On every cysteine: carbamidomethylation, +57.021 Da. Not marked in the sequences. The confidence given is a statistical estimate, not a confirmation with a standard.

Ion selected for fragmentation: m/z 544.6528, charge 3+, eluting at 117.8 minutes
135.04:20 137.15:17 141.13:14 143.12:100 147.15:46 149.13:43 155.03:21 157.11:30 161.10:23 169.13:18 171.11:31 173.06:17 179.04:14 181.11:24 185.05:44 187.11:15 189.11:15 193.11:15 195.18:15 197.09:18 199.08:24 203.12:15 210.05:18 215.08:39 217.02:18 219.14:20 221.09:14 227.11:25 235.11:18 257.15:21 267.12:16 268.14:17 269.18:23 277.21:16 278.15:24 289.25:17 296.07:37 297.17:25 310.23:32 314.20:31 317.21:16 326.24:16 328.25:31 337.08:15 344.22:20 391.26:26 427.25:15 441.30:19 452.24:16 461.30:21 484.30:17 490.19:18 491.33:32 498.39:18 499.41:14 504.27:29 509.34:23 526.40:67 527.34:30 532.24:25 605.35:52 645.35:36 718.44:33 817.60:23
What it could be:
1) GLPSEFALVLTLLMK	almost certain, 99%
PTMs: none
Elemental formula: C77H130N16O20S
Monoisotopic mass: 1630.9368 Da
Precursor error: -0.1 ppm
Cleavages seen: 10 of 14
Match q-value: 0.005
Measured neutral mass: 1630.937 Da
What each peak is: a2+ at 143.12, y1+ at 147.15, b2+ at 171.11, b3+ at 268.14, y2+ at 278.15, y3+ at 391.26, b5+ at 484.30, y4+ at 504.27, y5+ at 605.35, y6+ at 718.44, y7+ at 817.60

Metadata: The digestion used trypsin. The data were collected using HCD fragmentation. Fragment masses are of low resolution, good to about 0.5 m/z.